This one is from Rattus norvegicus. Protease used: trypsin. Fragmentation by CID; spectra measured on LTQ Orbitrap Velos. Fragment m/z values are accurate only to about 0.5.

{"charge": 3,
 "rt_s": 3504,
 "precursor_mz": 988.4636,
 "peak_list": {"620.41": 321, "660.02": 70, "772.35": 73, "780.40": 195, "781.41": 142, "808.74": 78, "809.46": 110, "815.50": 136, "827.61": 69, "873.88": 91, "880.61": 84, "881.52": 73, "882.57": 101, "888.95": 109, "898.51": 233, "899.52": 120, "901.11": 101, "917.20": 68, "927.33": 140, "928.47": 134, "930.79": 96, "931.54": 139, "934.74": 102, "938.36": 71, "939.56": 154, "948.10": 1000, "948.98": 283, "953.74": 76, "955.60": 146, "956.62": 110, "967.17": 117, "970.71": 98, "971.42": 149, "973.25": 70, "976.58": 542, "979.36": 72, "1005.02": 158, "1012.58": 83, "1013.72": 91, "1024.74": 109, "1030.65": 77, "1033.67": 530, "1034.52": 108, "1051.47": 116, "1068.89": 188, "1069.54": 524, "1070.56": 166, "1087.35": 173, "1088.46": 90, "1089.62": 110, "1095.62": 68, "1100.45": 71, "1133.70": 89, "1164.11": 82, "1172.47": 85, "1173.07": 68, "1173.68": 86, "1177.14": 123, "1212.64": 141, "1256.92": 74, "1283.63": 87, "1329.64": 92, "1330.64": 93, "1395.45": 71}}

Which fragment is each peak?
620.41 is y5, 780.40 is y6 +C[Carbamidomethyl], 927.33 is y7 +M[Oxidation], 1087.35 is y8 +C[Carbamidomethyl], 1329.64 is y10 +EL, 815.50 is y13 2+ +SNV, 948.10 is y16 2+ +PPA, 976.58 is y17 2+ +G, 1005.02 is y18 2+ +G, 1033.67 is y19 2+ +G, 1068.89 is y20 2+ +A, 1133.70 is y21 2+ +E, 1177.14 is y22 2+ +S, 1212.64 is y23 2+ +A, 827.61 is b8, 898.51 is b9 +A, 955.60 is b10 +G, 1012.58 is b11 +G, 882.57 is b19 2+, 1172.47 is b23 2+, 1256.92 is b25 2+ +PA, 1395.45 is b27 2+ +NY, 1051.47 is b12-H2O, 956.62 is b10 M+1, 1088.46 is y8 M+1, 1330.64 is y10 M+1

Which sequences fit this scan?
VVLEVASEAGGGPPASNVELC[Carbamidomethyl]M[Oxidation]C[Carbamidomethyl]PANYR
P(correct): 99%

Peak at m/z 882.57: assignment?
The peak at m/z 882.57 is the ion b19 2+, which here means the first 19 residues (VVLEVASEAGGGPPASNVE), charge 2+.

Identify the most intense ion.
The signal at m/z 948.10 corresponds to y16 2+, namely the last 16 residues (PPASNVELCMCPANYR), charge 2+.

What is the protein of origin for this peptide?
Laminin subunit alpha-5 (Lama5, F1MAN8), residues 1811 to 1838.

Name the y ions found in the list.
y5, y6, y7, y8, y10, y13, y16, y17, y18, y19, y20, y21, y22 and y23.